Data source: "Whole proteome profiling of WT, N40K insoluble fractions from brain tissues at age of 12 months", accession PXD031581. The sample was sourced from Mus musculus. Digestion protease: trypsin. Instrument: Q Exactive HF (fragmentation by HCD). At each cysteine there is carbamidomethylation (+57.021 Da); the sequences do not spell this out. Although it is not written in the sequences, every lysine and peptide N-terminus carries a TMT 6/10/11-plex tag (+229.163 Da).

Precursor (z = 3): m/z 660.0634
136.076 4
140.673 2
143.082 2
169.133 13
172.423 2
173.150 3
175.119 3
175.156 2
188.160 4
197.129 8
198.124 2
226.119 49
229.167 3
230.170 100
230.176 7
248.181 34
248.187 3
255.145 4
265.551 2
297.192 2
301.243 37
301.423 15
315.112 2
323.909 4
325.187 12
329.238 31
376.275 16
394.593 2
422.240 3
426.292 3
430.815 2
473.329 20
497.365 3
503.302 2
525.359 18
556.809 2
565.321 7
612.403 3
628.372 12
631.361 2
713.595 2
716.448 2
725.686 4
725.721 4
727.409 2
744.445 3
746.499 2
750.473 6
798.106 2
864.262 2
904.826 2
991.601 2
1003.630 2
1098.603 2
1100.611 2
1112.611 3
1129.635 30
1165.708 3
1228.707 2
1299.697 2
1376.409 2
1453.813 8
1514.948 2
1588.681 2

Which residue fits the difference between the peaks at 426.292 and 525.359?
Taking the difference yields 99.067, in agreement with valine (V), residue mass 99.068.

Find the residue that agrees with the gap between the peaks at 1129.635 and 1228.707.
With a residue mass of 99.068, valine (V) matches the gap of 99.072.

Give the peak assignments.
230.170 is tag ion, 301.243 is a1, 315.112 is internal PGC, 325.187 is internal VPQ, 329.238 is b1, 376.275 is y1, 422.240 is internal PVPQ, 426.292 is b2, 473.329 is y2, 497.365 is a3, 525.359 is b3, 556.809 is y8-NH3(2+), 565.321 is y8(2+), 612.403 is y3-NH3, 727.409 is y11(2+), 750.473 is b5, 1112.611 is y8-NH3, 1129.635 is y8, 1228.707 is y9, 1453.813 is y11

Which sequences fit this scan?
1. VPVPQVPGCSVRPK	high

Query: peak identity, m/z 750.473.
m/z 750.473 = b5; the first 5 residues (VPVPQ), charge 1+.

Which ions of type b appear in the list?
b1, b2, b3 and b5.

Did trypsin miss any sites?
None.

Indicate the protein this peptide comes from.
NHS-like protein 1 (Nhsl1, Q8CAF4), residues 816 to 829.